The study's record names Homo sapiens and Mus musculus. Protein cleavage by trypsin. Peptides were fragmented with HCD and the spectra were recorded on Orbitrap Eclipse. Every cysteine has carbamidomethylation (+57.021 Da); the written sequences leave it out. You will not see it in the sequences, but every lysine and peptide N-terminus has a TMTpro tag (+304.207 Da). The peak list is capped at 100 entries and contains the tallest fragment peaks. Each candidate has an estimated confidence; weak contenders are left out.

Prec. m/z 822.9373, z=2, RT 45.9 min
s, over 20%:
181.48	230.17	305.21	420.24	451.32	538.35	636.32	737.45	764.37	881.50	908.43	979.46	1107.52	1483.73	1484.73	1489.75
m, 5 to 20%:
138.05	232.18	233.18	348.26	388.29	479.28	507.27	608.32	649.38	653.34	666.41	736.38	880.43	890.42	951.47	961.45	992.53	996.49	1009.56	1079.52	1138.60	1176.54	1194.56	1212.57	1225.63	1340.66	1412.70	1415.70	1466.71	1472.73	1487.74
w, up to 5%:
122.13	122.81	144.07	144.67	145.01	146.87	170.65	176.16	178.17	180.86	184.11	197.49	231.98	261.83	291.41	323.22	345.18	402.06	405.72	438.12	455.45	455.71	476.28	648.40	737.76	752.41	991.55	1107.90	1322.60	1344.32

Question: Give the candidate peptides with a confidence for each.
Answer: DSEQGSAQSK (confidence 0.99)

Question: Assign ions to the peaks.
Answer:
ion	m/z
intact tag	305.21
b1	420.24
y1	451.32
a2	479.28
b2	507.27
y2	538.35
a3	608.32
b3	636.32
y3-H2O	648.40
y3-NH3	649.38
y3	666.41
a4	736.38
y4	737.45
b4	764.37
a6	880.43
y6	881.50
b6-H2O	890.42
b6	908.43
a7	951.47
b7-H2O	961.45
b7	979.46
y7-H2O	991.55
y7-NH3	992.53
y7	1009.56
a8	1079.52
b8	1107.52
y8	1138.60
b9-H2O	1176.54
b9	1194.56
y9	1225.63

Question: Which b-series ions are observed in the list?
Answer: b1, b2, b3, b4, b6, b7, b8 and b9.

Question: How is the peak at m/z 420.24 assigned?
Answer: The annotation at m/z 420.24 is b1, which stands for the first residue (D), charge 1+.

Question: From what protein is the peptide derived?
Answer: Protein PRRC2B (Prrc2b, Q7TPM1, Mus musculus), residues 1042 to 1051.

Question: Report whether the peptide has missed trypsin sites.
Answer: No, none.